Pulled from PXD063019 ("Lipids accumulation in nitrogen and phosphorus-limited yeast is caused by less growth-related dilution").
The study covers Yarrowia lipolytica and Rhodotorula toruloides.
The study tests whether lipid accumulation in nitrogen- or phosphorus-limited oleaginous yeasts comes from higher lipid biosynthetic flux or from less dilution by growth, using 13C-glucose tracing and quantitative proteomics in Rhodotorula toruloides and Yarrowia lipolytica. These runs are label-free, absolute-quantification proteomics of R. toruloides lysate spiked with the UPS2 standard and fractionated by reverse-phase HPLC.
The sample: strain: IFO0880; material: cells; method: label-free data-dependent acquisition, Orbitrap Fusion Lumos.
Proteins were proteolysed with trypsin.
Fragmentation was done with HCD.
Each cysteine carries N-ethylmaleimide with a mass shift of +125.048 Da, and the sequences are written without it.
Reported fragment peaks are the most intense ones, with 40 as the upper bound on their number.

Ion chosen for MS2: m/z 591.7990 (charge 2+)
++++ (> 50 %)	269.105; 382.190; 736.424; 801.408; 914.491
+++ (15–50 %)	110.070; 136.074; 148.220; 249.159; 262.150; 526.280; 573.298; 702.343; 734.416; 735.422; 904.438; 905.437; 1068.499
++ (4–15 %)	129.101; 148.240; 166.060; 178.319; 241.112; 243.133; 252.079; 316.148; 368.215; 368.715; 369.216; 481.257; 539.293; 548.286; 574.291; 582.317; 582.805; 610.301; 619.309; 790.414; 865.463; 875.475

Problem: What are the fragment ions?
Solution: y8 (914.491), b2 (269.105), y7 (801.408), b3 (382.190), y2 (262.150), y5 (573.298), y9(2+) (526.280), y6 (702.343), imm. H (110.070), b4 (481.257), b5 (610.301), a2 (241.112)

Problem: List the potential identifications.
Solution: MHLVEPVDSR (confidence 99%)

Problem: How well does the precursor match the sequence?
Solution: Error in ppm: -2.4 (calculated m/z 591.8004).